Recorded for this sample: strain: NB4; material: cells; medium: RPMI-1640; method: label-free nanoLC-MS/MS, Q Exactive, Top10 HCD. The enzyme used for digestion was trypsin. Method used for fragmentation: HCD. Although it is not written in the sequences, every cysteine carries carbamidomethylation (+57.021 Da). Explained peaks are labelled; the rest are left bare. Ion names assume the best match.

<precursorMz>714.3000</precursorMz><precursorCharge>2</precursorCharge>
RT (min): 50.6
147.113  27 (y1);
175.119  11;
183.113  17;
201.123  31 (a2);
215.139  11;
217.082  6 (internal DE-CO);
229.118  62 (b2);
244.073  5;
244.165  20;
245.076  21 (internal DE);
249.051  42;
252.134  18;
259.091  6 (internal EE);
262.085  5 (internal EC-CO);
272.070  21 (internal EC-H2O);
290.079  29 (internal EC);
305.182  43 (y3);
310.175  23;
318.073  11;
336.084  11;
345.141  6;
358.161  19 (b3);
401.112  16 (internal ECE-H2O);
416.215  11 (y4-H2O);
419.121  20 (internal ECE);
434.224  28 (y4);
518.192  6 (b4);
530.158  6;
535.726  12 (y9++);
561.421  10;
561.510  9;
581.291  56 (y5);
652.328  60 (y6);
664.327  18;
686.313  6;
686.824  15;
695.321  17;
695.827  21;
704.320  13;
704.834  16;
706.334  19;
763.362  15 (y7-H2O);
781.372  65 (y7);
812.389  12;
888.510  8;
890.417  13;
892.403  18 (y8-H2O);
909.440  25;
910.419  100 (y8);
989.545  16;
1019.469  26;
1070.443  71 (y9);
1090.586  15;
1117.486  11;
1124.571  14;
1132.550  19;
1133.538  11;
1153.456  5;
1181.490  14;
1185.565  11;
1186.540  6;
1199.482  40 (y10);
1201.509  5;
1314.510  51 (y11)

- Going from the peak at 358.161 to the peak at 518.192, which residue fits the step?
  The distance between the peaks is 160.031, which fits the residue mass of cysteine (C) with carbamidomethylation, 160.031.

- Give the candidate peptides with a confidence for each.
  LDECEEAFQ(+0.98)GTK, probability 99%

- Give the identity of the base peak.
  Assignment for m/z 910.419: y8, i.e. the last 8 residues (EEAFQGTK), charge 1+.

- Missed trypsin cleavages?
  None.